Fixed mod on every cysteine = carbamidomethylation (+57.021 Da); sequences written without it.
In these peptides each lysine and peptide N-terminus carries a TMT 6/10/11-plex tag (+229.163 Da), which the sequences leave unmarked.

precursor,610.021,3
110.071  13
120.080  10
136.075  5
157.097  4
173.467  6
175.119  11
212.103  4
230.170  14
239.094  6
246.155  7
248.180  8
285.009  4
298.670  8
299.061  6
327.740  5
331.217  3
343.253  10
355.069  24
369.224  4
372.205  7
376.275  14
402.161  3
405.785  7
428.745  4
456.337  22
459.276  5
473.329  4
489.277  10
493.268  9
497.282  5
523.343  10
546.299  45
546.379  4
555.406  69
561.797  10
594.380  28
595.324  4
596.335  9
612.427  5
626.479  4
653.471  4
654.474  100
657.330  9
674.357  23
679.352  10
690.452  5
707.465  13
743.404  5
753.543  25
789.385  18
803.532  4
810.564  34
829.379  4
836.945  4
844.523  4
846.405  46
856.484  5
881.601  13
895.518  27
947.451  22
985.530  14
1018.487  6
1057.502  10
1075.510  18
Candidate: LIVVVGATGN[Deamidated]QGGSVAR
Reliability: confident
Explained intensity: 62%; Bond coverage: 14 of 16; Taxon: Chaetomium thermophilum; Neutral mass: 1827.041 Da; Order not shown by the fragments: G13-V15
Interpreted peaks: 175.119 is y1; 246.155 is y2; 489.277 is y5; 546.299 is y6; 674.357 is y7; 789.385 is y8; 846.405 is y9; 947.451 is y10; 1018.487 is y11; 1075.510 is y12; 743.404 is y16^2; 343.253 is b1; 456.337 is b2; 555.406 is b3; 654.474 is b4; 753.543 is b5; 810.564 is b6; 881.601 is b7; 657.330 is y7-NH3; 829.379 is y9-NH3; 1057.502 is y12-H2O; 626.479 is a4; 157.097 is internal-VG; 402.161 is internal-TGN[Deamidated]Q; 230.170 is tag ion

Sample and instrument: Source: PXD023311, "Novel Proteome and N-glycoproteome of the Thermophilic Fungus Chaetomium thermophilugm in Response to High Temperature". Derived from Thermochaetoides thermophila. Recorded for this sample: strain: CGMCC 3.17990; material: mycelium; medium: CCM medium; time: 3 days growth; temperature: 30, 50 and 55 °C mixed in one TMT set; fraction: 2. Protein cleavage by trypsin. Fragmentation was carried out by HCD, with Q Exactive Plus as the instrument.